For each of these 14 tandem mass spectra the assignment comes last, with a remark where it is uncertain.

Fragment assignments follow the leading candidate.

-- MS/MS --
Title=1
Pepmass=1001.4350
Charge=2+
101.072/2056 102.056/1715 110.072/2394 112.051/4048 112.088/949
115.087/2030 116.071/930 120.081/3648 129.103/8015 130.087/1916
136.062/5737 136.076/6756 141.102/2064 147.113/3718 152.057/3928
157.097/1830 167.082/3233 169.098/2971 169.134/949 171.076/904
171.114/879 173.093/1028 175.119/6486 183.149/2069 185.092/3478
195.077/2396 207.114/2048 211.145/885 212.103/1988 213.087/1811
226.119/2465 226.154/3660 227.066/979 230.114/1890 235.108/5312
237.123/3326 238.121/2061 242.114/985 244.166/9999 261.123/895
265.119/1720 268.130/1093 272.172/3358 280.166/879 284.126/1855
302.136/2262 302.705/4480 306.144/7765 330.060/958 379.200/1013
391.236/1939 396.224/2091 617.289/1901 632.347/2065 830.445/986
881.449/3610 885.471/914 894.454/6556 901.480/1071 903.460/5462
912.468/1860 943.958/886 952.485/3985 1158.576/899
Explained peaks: 101.072 = imm Q | 110.072 = imm H | 112.088 = imm R-NH3 | 129.103 = y1-H2O | 130.087 = y1-NH3 | 136.076 = imm Y | 147.113 = y1 | 207.114 = a2 | 226.154 = y2-H2O | 235.108 = b2 | 244.166 = y2 | 306.144 = b3
Proposed sequence: YAAITQPRPHS(ph)GMTS(ph)PK
Estimated confidence: 0.50
Alternative assignments: YAAITQPRPHSGMT(ph)S(ph)PK - 0.15; YAAITQPRPHS(ph)GMT(ph)SPK - 0.10; YAAIT(ph)QPRPHSGMTS(ph)PK - 0.10; none of these - 0.15

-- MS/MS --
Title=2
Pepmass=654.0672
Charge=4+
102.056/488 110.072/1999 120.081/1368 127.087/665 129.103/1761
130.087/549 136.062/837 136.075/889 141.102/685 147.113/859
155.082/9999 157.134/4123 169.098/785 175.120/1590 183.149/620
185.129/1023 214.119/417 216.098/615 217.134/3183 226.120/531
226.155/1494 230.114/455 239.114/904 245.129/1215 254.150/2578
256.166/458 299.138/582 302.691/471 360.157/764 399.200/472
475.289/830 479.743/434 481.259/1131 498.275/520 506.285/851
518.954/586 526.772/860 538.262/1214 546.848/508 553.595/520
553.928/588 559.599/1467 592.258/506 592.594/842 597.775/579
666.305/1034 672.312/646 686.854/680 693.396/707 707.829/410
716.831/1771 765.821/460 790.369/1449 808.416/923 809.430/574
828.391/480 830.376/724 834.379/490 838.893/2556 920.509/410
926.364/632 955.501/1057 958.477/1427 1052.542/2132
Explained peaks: 110.072 = imm H | 120.081 = imm F | 136.075 = imm Y | 141.102 = a2 | 169.098 = b2 | 399.200 = y4 | 672.312 = y20 3+ | 686.854 = b14-H3PO4 2+ | 834.379 = y9
Proposed sequence: APYGPIKHPGDIGS(ph)PIVGSGSFHVGS
Estimated confidence: 0.55
Alternative assignments: none of these - 0.45

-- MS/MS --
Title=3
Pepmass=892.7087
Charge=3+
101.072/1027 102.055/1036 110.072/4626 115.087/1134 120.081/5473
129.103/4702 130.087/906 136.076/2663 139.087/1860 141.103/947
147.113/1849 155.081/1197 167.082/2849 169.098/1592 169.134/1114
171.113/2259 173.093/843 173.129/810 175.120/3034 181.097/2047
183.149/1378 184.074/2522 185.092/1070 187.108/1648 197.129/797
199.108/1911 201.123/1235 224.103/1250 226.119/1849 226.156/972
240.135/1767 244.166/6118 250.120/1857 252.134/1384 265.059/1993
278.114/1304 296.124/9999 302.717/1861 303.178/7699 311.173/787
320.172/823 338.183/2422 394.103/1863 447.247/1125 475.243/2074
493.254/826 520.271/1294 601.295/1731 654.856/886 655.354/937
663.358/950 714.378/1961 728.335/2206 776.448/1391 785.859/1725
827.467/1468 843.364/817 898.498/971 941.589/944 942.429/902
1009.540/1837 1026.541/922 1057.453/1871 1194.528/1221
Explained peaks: 101.072 = imm Q | 102.055 = imm E | 110.072 = imm H | 120.081 = imm F | 136.076 = imm Y | 167.082 = b2-H3PO4 | 175.120 = y1 | 265.059 = b2 | 296.124 = b3-H3PO4 | 303.178 = y2 | 394.103 = b3 | 728.335 = y5 | 843.364 = y6 | 942.429 = y7 | 1057.453 = y8 | 1194.528 = y9
Proposed sequence: S(ph)PEPTATDDFLDLHDVDYFDQR
Estimated confidence: 0.90

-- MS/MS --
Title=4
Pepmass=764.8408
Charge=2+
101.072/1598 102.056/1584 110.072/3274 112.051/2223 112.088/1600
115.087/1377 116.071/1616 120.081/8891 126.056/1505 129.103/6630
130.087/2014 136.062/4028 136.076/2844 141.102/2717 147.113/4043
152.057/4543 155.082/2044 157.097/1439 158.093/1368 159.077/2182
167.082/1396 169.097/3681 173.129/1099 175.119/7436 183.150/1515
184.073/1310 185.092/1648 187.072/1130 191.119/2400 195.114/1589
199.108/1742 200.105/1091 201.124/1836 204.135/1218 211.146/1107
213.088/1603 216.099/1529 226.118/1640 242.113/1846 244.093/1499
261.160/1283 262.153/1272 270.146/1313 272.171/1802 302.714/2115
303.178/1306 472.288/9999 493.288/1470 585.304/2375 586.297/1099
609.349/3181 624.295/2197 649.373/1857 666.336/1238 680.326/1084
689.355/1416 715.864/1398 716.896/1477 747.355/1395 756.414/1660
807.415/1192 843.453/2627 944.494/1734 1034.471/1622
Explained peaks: 110.072 = imm H | 112.088 = imm R-NH3 | 120.081 = imm F | 158.093 = y1-NH3 | 159.077 = b2 | 175.119 = y1 | 242.113 = b3-H2O | 262.153 = y2 | 472.288 = y4 | 586.297 = y11-H3PO4 2+ | 609.349 = y5 | 715.864 = prec-H3PO4 2+ | 756.414 = y6 | 843.453 = y7 | 944.494 = y8
Proposed sequence: ASTGS(ph)TTSFHPLSR
Estimated confidence: 0.45
Alternative assignments: ASTGST(ph)TSFHPLSR - 0.45

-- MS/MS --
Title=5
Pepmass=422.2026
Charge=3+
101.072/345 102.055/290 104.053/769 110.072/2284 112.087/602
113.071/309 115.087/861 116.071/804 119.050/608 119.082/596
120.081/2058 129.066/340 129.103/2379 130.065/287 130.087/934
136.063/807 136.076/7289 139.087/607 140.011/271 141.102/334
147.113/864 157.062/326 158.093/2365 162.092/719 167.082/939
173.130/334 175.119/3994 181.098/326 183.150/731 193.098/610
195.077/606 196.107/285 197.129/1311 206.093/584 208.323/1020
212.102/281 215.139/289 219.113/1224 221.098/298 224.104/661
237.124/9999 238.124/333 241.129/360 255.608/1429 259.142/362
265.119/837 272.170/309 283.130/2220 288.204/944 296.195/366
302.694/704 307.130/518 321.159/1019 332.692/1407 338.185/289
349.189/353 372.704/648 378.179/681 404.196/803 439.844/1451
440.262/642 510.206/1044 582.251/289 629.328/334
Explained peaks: 101.072 = imm Q | 112.087 = imm R-NH3 | 158.093 = y1-NH3 | 175.119 = y1 | 212.102 = b2-H2O | 272.170 = y5 2+
Proposed sequence: TQLPDS(ph)PSIAR
Estimated confidence: 0.30
Alternative assignments: T(ph)QLPDSPSIAR - 0.15; none of these - 0.55

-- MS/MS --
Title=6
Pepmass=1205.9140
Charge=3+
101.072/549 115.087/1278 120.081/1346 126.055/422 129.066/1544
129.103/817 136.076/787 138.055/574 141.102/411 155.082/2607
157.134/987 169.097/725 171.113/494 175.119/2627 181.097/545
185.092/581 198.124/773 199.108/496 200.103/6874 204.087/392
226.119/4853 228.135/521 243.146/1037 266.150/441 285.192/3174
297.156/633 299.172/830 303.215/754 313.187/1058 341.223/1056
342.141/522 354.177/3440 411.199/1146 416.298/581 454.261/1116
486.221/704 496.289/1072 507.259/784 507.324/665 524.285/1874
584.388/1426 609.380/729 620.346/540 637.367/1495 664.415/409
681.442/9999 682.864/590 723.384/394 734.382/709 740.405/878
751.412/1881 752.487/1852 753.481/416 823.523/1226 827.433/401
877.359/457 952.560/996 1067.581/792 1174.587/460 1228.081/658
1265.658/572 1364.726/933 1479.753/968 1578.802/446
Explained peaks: 101.072 = a2 | 120.081 = imm F | 129.066 = b2 | 141.102 = internal AP-CO | 169.097 = internal AP | 171.113 = internal GL | 175.119 = y1 | 181.097 = internal PT-H2O | 198.124 = internal PQ-CO | 199.108 = internal PT | 200.103 = b3 | 226.119 = internal PQ | 228.135 = internal IN | 266.150 = internal APP | 285.192 = a4 | 299.172 = internal QGL | 303.215 = y2 | 313.187 = b4 | 341.223 = y6 2+ | 354.177 = internal PQQ | 411.199 = internal PQQG | 416.298 = y3 | 486.221 = internal PTATD | 524.285 = internal PQQGL | 584.388 = y5 | 637.367 = internal PQQGLI | 664.415 = y6-NH3 | 681.442 = y6 | 682.864 = y13-H3PO4 2+ | 723.384 = b8 | 752.487 = y7 | 823.523 = y8 | 952.560 = y9 | 1067.581 = y10 | 1228.081 = y23-H3PO4 2+ | 1265.658 = y12-H3PO4 | 1364.726 = y13-H3PO4 | 1479.753 = y14-H3PO4 | 1578.802 = y15-H3PO4
Proposed sequence: AGAIPQQGLINPTATDFEDVDVS(ph)EDEAAPPAIKR
Estimated confidence: 0.99

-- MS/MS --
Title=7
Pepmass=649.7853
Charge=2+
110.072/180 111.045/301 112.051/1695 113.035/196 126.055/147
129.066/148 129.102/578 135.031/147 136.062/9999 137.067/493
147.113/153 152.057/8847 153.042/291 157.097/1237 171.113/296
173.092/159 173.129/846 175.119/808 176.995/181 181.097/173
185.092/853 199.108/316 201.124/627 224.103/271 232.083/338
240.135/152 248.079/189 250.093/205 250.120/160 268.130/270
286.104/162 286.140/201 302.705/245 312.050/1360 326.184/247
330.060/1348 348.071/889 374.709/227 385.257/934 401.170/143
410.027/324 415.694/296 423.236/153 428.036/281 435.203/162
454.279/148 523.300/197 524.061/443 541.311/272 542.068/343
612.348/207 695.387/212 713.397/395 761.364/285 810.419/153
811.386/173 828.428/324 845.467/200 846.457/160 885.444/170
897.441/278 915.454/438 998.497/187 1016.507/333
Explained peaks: 157.097 = a2 | 175.119 = y1 | 185.092 = b2 | 268.130 = b3-H2O | 286.140 = b3 | 385.257 = y3 | 454.279 = y4-H3PO4 | 541.311 = y5-H3PO4 | 612.348 = y6-H3PO4 | 713.397 = y7-H3PO4 | 828.428 = y8-H3PO4 | 915.454 = y9-H3PO4 | 1016.507 = y10-H3PO4
Proposed sequence: SPTSDTASS(ph)PIR
Estimated confidence: 0.90
Alternative assignments: SPTSDTAS(ph)SPIR - 0.10

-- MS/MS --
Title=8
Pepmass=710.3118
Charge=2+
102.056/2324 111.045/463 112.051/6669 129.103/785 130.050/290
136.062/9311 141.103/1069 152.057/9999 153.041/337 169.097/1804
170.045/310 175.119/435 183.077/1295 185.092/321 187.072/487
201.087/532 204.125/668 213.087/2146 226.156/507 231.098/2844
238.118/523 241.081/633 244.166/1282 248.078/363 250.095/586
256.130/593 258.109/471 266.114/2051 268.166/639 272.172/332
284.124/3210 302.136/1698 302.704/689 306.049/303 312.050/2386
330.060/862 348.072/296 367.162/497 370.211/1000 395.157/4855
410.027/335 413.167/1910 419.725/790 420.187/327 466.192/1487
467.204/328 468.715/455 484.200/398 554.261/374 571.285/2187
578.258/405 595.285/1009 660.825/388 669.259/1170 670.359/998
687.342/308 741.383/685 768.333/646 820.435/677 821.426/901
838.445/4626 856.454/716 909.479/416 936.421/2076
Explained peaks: 102.056 = imm E | 129.103 = y1-H2O | 183.077 = b2 | 226.156 = y2-H2O | 244.166 = y2 | 256.130 = a3 | 266.114 = b3-H2O | 268.166 = internal PAV | 284.124 = b3 | 302.136 = internal ATE | 370.211 = y4-H3PO4 | 395.157 = b4-H2O | 413.167 = b4 | 419.725 = y9-H3PO4 2+ | 420.187 = y8 2+ | 466.192 = b5-H2O | 468.715 = y9 2+ | 484.200 = b5 | 571.285 = y6-H3PO4 | 669.259 = y6 | 670.359 = y7-H3PO4 | 741.383 = y8-H3PO4 | 768.333 = y7 | 838.445 = y9-H3PO4 | 909.479 = y10-H3PO4 | 936.421 = y9
Proposed sequence: (pyro)-QATEAPAVSNGS(ph)PK
Estimated confidence: 0.95

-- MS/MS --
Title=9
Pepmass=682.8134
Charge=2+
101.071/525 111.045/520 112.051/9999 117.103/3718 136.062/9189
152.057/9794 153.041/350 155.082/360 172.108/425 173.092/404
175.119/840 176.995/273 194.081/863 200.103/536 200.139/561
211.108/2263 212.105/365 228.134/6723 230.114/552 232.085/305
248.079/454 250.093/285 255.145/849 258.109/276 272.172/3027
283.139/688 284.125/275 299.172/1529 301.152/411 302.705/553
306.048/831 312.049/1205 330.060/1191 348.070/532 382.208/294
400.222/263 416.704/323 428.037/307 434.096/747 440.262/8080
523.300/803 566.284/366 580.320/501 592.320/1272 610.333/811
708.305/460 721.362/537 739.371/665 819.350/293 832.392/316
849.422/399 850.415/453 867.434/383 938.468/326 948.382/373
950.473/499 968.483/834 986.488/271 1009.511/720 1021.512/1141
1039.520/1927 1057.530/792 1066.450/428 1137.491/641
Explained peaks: 101.071 = imm Q | 175.119 = y1 | 200.139 = a2 | 211.108 = b2-NH3 | 228.134 = b2 | 255.145 = y2-NH3 | 272.172 = y2 | 283.139 = internal QAT-H2O | 299.172 = b3 | 301.152 = internal QAT | 382.208 = b4-H2O | 400.222 = b4 | 440.262 = y4 | 523.300 = y5-H3PO4 | 610.333 = y6-H3PO4 | 708.305 = y6 | 739.371 = y7-H3PO4 | 819.350 = y7-H2O | 867.434 = y8-H3PO4 | 948.382 = y8-NH3 | 968.483 = y9-H3PO4 | 1039.520 = y10-H3PO4 | 1066.450 = y9 | 1137.491 = y10
Proposed sequence: VQATQEST(ph)PAPR
Estimated confidence: 0.85
Alternative assignments: VQATQES(ph)TPAPR - 0.15

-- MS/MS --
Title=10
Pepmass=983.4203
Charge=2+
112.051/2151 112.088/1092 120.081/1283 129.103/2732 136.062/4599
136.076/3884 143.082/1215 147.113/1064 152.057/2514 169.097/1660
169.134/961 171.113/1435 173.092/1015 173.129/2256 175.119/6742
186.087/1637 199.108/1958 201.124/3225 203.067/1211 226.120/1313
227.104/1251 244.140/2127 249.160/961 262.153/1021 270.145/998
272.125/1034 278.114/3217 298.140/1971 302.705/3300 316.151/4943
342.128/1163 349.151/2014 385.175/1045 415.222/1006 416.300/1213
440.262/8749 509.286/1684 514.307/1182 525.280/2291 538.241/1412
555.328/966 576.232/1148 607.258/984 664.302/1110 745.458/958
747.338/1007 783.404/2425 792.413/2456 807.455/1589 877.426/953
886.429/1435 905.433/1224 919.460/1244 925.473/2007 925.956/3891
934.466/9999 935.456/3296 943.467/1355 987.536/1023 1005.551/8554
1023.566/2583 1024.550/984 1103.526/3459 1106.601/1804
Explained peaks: 112.088 = imm R-NH3 | 136.076 = imm Y | 175.119 = y1 | 203.067 = b2 | 244.140 = y2-H3PO4 | 270.145 = internal ATP | 298.140 = b3-H2O | 316.151 = b3 | 349.151 = internal YNA | 440.262 = y4-H3PO4 | 538.241 = y4 | 576.232 = b5-NH3 | 607.258 = y5-H3PO4 | 664.302 = b6 | 747.338 = b7-H2O | 905.433 = y8-H3PO4 | 1103.526 = y10-H3PO4
Proposed sequence: SDIYNATPTGLQS(ph)PVS(ph)R
Estimated confidence: 0.95
Alternative assignments: SDIYNAT(ph)PTGLQSPVS(ph)R - 0.05

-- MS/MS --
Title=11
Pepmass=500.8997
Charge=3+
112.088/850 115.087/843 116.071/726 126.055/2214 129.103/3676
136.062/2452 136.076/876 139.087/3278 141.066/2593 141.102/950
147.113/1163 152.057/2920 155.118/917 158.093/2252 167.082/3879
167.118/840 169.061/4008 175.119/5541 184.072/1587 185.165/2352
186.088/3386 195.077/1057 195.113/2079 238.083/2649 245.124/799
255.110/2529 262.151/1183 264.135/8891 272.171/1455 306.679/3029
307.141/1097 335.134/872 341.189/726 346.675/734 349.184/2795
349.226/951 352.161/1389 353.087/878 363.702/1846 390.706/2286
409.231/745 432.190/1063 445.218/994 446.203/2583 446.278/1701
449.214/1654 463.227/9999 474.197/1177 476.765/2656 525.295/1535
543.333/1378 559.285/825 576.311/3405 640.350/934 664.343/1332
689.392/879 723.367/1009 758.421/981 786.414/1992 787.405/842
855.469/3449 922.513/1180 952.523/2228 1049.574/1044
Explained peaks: 112.088 = imm R-NH3 | 158.093 = y1-NH3 | 167.082 = b2-H3PO4 | 175.119 = y1 | 245.124 = y2-NH3 | 262.151 = y2 | 349.184 = y3 | 664.343 = y6
Proposed sequence: S(ph)PSAQSAKPAFSSR
Estimated confidence: 0.75
Alternative assignments: SPS(ph)AQSAKPAFSSR - 0.10; SPSAQS(ph)AKPAFSSR - 0.05

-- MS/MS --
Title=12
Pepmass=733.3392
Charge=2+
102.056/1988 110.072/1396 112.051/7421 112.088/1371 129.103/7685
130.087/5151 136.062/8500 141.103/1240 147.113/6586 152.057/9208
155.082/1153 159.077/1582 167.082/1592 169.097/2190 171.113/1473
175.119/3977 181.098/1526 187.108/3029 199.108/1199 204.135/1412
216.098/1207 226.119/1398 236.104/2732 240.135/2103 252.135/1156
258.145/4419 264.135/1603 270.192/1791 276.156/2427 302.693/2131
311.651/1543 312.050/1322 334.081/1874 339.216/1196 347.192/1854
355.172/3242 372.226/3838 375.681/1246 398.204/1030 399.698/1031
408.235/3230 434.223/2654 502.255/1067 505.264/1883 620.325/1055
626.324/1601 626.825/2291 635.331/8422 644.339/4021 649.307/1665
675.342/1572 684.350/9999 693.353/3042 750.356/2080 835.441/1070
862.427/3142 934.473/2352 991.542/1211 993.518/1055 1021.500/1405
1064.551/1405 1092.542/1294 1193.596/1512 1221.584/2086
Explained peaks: 102.056 = imm E | 112.088 = imm R-NH3 | 129.103 = y1-H2O | 130.087 = y1-NH3 | 147.113 = y1 | 258.145 = y2-H2O | 276.156 = y2 | 347.192 = y3 | 355.172 = b3 | 375.681 = b7-H3PO4 2+ | 434.223 = y4 | 505.264 = y5 | 649.307 = b6-H3PO4 | 684.350 = prec-H3PO4 2+ | 750.356 = b7-H3PO4 | 934.473 = b9-H3PO4 | 1021.500 = b10-H3PO4 | 1092.542 = b11-H3PO4 | 1221.584 = b12-H3PO4
Proposed sequence: (pyro)-QSRPQS(ph)TIASAEK
Estimated confidence: 0.75
Alternative assignments: (pyro)-QSRPQST(ph)IASAEK - 0.25

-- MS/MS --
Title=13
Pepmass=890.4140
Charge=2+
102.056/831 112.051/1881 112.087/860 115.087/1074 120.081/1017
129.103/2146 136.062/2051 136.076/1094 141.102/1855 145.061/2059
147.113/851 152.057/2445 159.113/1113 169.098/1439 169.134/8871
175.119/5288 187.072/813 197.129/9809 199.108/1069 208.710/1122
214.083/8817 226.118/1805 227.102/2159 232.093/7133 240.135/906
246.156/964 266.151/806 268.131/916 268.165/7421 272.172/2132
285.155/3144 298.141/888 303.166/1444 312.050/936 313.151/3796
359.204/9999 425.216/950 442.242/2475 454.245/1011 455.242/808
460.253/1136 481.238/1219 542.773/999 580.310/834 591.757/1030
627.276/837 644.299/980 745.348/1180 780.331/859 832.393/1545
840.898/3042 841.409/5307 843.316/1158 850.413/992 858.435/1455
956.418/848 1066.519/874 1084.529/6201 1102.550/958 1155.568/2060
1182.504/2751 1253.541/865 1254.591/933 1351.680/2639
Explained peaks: 102.056 = imm E | 112.087 = imm R-NH3 | 141.102 = internal AP-CO | 145.061 = b2 | 169.098 = internal AP | 169.134 = internal VP-CO | 175.119 = y1 | 197.129 = internal VP | 199.108 = internal PE-CO | 214.083 = b3-H2O | 227.102 = internal PE | 232.093 = b3 | 268.165 = internal PVA | 298.141 = internal APE | 313.151 = b4-H2O | 359.204 = y3 | 442.242 = y4-H3PO4 | 542.773 = y10-H3PO4 2+ | 580.310 = b7-H2O | 591.757 = y10 2+ | 627.276 = y11 2+ | 644.299 = y6-H3PO4 | 745.348 = y7-H3PO4 | 858.435 = y8-H3PO4 | 956.418 = y8 | 1084.529 = y10-H3PO4 | 1155.568 = y11-H3PO4 | 1182.504 = y10 | 1253.541 = y11 | 1351.680 = y13-H3PO4
Proposed sequence: SGSVPVAPELTSDT(ph)PSR
Estimated confidence: 0.50
Alternative assignments: SGSVPVAPELTS(ph)DTPSR - 0.40

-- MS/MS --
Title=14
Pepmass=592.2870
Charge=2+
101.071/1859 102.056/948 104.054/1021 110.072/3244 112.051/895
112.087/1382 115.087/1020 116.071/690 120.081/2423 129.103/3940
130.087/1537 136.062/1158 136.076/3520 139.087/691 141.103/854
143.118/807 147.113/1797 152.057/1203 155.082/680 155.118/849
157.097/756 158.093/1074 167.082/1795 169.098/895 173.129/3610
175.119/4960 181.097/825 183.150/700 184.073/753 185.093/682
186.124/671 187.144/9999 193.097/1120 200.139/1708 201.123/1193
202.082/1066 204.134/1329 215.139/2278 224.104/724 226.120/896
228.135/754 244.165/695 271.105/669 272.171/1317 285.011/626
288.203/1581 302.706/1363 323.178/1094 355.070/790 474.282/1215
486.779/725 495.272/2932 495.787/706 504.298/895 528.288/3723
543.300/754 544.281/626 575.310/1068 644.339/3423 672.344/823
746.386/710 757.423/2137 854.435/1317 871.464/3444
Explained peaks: 102.056 = imm E | 112.087 = imm R-NH3 | 158.093 = y1-NH3 | 175.119 = y1 | 187.144 = a2 | 215.139 = b2 | 288.203 = y2 | 543.300 = prec-H3PO4 2+ | 575.310 = y5 | 644.339 = y6-H3PO4 | 757.423 = y7-H3PO4 | 871.464 = y8-H3PO4
Proposed sequence: TLNIS(ph)GTELR
Estimated confidence: 0.98

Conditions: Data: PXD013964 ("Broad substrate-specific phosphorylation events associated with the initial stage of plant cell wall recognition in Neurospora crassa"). Organism of origin: Neurospora crassa. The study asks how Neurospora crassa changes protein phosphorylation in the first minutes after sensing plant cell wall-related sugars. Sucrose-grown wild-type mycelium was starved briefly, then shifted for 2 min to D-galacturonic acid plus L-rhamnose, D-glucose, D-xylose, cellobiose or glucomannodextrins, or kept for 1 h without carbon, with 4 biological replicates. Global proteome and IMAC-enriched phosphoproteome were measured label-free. Digestion enzyme: trypsin. Data were collected on Q Exactive.